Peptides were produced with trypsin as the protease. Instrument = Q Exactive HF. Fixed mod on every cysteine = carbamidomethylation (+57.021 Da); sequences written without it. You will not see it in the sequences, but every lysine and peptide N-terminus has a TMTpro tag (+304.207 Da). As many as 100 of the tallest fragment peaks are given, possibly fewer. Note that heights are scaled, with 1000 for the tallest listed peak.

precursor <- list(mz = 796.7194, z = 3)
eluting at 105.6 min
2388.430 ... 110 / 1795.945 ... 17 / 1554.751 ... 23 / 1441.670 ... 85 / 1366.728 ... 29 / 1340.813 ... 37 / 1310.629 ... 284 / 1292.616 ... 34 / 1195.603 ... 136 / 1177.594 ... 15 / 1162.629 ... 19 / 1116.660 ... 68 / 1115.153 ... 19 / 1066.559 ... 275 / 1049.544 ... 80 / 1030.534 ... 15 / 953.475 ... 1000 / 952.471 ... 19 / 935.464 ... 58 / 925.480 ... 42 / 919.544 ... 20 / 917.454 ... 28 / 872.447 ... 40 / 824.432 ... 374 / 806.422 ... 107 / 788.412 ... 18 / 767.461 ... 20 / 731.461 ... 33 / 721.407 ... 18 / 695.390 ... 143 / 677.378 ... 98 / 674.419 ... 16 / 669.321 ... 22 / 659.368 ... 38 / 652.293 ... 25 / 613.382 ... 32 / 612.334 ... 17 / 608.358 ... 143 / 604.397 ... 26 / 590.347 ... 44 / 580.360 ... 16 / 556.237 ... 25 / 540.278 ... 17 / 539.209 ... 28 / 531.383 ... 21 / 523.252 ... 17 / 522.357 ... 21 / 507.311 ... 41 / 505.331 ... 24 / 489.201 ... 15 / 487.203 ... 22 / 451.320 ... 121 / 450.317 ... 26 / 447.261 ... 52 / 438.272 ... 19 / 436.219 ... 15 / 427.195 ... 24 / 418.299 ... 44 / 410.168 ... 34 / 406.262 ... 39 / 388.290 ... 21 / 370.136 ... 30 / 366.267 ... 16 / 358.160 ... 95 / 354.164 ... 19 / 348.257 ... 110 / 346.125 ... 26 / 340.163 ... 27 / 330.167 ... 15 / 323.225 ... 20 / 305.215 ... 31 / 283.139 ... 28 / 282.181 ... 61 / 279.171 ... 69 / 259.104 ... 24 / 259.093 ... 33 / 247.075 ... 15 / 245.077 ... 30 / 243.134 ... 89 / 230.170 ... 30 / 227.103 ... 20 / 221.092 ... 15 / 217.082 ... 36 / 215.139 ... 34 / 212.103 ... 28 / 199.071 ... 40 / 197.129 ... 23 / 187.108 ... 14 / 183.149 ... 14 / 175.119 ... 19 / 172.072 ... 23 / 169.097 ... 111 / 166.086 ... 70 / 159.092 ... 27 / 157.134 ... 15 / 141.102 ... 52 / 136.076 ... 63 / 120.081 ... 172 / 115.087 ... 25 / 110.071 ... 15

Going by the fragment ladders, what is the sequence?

For the precursor at m/z 796.7194 in charge state 3+, the neutral mass is 2387.136 Da.

Series: y; read from: C-terminus; start: water plus a proton (19.018):
y1 166.086: +147.068 = F
y2 279.171: +113.085 = L/I
y4 447.261: +168.090 = a gap that could be A + P
Gap between the last y ion and the whole peptide (MH+): 1940.88 = a gap that this step does not resolve

The b-ion series, read from the N-terminus, with a start of 1.007 (one proton):
b1 406.262: +405.255 = T with the terminal +304.21
b2 507.311: +101.049 = T
b3 608.358: +101.047 = T
b4 695.390: +87.032 = S
b5 824.432: +129.042 = E
b6 953.475: +129.043 = E
b7 1066.559: +113.084 = L/I
b8 1195.603: +129.044 = E
b9 1310.629: +115.026 = D
b10 1441.670: +131.041 = M
b11 1554.751: +113.081 = L/I

Joining the ladders at b 1554.751 and y 447.261: 387.14 = a gap that this step does not resolve

That gives TTTSEELEDML<387.14><168.090>LF; these steps do not settle the rest. Read L as L or I.

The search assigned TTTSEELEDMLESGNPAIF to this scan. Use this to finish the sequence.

ESGN accounts for the 387.14 gap (calc. 387.139).
PA accounts for the 168.090 gap (calc. 168.090).
Total: 2387.137 Da calculated, 2387.136 Da from the precursor.

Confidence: 99%
Peak assignments:
F immonium 120.08
int PA-CO 141.10
y1 166.09
int PA 169.10
int GN 172.07
int SE-H2O 199.07
int NP 212.10
int EL-CO 215.14
int SE 217.08
int EL 243.13
int ED 245.08
int DM 247.08
int EE 259.09
int SGN 259.10
y2 279.17
int PAI 282.18
int NPA 283.14
whole tag 305.22
int LES 330.17
int GNPA 340.16
int SEE 346.13
int LED 358.16
b1 406.26
y4 447.26
int ELED 487.20
int LEDM 489.20
b2 507.31
a3 580.36
b3-H2O 590.35
b3 608.36
b4-H2O 677.38
b4 695.39
b5-H2O 806.42
b5 824.43
a6 925.48
b6-H2O 935.46
b6 953.48
b7 1066.56
b8-H2O 1177.59
b8 1195.60
b9-H2O 1292.62
b9 1310.63
b10 1441.67
b11 1554.75